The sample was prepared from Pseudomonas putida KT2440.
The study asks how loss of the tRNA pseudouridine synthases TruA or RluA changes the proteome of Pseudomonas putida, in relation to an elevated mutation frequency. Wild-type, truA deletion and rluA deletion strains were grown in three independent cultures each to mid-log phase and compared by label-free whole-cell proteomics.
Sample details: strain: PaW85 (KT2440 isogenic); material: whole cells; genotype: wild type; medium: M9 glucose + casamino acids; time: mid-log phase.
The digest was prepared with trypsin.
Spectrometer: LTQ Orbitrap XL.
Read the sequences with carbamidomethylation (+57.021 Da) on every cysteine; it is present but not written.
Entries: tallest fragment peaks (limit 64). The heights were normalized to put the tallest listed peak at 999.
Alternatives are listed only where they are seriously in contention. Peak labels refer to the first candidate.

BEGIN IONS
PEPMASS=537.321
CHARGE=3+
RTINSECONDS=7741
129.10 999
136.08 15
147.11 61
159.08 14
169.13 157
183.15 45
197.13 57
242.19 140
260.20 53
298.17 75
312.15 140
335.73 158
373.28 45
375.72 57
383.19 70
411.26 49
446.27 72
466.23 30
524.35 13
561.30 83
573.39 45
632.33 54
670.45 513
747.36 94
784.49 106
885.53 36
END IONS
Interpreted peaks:
129.10  y1-18
670.45  y6
335.73  y6^2
312.15  internal-PVD
242.19  b2
784.49  y7
298.17  internal-PSL
383.19  internal-PVDA
147.11  y1
260.20  y2
411.26  internal-PSLL
573.39  y5
373.28  y3
885.53  y8
Proposed peptides: {"LKPVDATTNPSLLLK": "almost certain"}
PTMs: none
Molecular formula: C73H128N18O22
Theoretical neutral mass: 1608.9451 Da
Share of listed intensity explained: 78%
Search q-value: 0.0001
Protein: Transaldolase (tal, Q88KX1)
Protein positions: 27-41
Precursor neutral mass: 1608.941 Da
Residues whose order the peaks leave open: L1-K2, P3-T7, S11-L12
Further peaks fit a co-eluting peptide: KFEAGVVKDPITIDADATVR (4+), giving y4 446.27, y5 561.30, b6 632.33, y7 747.36